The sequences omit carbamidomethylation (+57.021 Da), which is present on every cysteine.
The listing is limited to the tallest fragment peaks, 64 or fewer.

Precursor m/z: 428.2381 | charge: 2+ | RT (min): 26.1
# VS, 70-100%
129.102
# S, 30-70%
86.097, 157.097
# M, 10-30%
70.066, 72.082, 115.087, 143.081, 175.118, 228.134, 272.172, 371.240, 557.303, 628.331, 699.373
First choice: GVAAADVPR
Assignment confidence: 99%
Elemental formula: C36H62N12O12
Calculated mass: 854.4610 Da
Bond coverage: 6 of 8
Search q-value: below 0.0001
Neutral mass: 854.462 Da
Ions assigned: 70.066 [P immonium], 72.082 [V immonium], 115.087 [int(AA-CO)], 129.102 [a2], 143.081 [int(AA)], 157.097 [b2], 175.118 [y1], 228.134 [b3], 272.172 [y2], 371.240 [y3], 557.303 [y5], 699.373 [y7]

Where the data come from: The sample was taken from Microbacterium sp. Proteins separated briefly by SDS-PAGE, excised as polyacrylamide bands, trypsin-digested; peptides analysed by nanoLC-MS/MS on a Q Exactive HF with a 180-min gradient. Recorded for this sample: strain: Viu2A. The proteins were cleaved with trypsin. The instrument in this experiment was Q Exactive HF.